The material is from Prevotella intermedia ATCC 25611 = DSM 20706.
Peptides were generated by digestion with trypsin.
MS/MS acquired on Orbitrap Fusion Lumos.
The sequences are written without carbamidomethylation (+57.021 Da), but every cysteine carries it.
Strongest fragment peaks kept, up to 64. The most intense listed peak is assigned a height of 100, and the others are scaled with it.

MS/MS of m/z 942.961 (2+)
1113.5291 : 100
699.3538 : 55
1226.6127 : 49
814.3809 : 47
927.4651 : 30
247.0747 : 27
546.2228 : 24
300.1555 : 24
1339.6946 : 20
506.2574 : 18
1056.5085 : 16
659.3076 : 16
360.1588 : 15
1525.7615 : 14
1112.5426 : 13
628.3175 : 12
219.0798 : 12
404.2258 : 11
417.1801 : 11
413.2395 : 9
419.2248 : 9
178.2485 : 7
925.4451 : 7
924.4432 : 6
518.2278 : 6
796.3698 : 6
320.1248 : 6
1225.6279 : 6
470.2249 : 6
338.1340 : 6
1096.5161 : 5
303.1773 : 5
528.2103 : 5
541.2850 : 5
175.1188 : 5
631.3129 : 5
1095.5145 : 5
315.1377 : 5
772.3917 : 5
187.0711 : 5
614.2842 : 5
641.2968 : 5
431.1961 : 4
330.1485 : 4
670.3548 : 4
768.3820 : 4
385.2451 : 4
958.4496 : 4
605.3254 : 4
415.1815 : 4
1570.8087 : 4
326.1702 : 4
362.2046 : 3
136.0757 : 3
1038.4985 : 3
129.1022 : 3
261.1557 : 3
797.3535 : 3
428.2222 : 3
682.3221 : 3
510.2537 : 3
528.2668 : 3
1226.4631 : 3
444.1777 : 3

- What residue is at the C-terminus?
  R, arginine.

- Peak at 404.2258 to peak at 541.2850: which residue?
  That is a gap of 137.0592, so it matches histidine (H) (residue mass 137.0589).

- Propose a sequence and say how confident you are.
  DMLGELLGELN[+0.9840]ASHTGAR, 0.99

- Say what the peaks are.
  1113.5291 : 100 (y11)
699.3538 : 55 (y7)
1226.6127 : 49 (y12)
814.3809 : 47 (y8)
927.4651 : 30 (y9)
247.0747 : 27 (b2)
546.2228 : 24 (b5)
300.1555 : 24 (LGE internal)
1339.6946 : 20 (y13)
506.2574 : 18 (unassigned)
1056.5085 : 16 (y10)
659.3076 : 16 (b6)
360.1588 : 15 (b3)
1525.7615 : 14 (y15)
1112.5426 : 13 (unassigned)
628.3175 : 12 (y6)
219.0798 : 12 (a2)
404.2258 : 11 (y4)
417.1801 : 11 (b4)
413.2395 : 9 (LGEL internal)
419.2248 : 9 (unassigned)
178.2485 : 7 (unassigned)
925.4451 : 7 (unassigned)
924.4432 : 6 (unassigned)
518.2278 : 6 (a5)
796.3698 : 6 (y8-H2O)
320.1248 : 6 (unassigned)
1225.6279 : 6 (unassigned)
470.2249 : 6 (unassigned)
338.1340 : 6 (unassigned)
1096.5161 : 5 (y11-H2O isotope)
303.1773 : 5 (y3)
528.2103 : 5 (b5-H2O)
541.2850 : 5 (y5)
175.1188 : 5 (y1)
631.3129 : 5 (a6)
1095.5145 : 5 (y11-H2O)
315.1377 : 5 (unassigned)
772.3917 : 5 (b7)
187.0711 : 5 (GE internal)
614.2842 : 5 (unassigned)
641.2968 : 5 (b6-H2O)
431.1961 : 4 (MLGE internal)
330.1485 : 4 (unassigned)
670.3548 : 4 (y13++)
768.3820 : 4 (unassigned)
385.2451 : 4 (unassigned)
958.4496 : 4 (b9)
605.3254 : 4 (unassigned)
415.1815 : 4 (GELN[+0.9840] internal)
1570.8087 : 4 (unassigned)
326.1702 : 4 (unassigned)
362.2046 : 3 (unassigned)
136.0757 : 3 (unassigned)
1038.4985 : 3 (y10-H2O)
129.1022 : 3 (unassigned)
261.1557 : 3 (unassigned)
797.3535 : 3 (y8-NH3)
428.2222 : 3 (unassigned)
682.3221 : 3 (y7-NH3)
510.2537 : 3 (unassigned)
528.2668 : 3 (unassigned)
1226.4631 : 3 (unassigned)
444.1777 : 3 (unassigned)

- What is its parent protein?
  Tricorn protease homolog (CUB97_03705, A0A2M8M8C2), residues 743 to 760 (shared; other genes: 13).

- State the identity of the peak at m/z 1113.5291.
  The peak at m/z 1113.5291 is y11: the last 11 residues (GELNASHTGAR), charge 1+.

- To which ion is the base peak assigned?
  It is y11 at m/z 1113.5291: the last 11 residues (GELNASHTGAR), charge 1+.

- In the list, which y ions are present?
  y1, y3, y4, y5, y6, y7, y8, y9, y10, y11, y12, y13 and y15.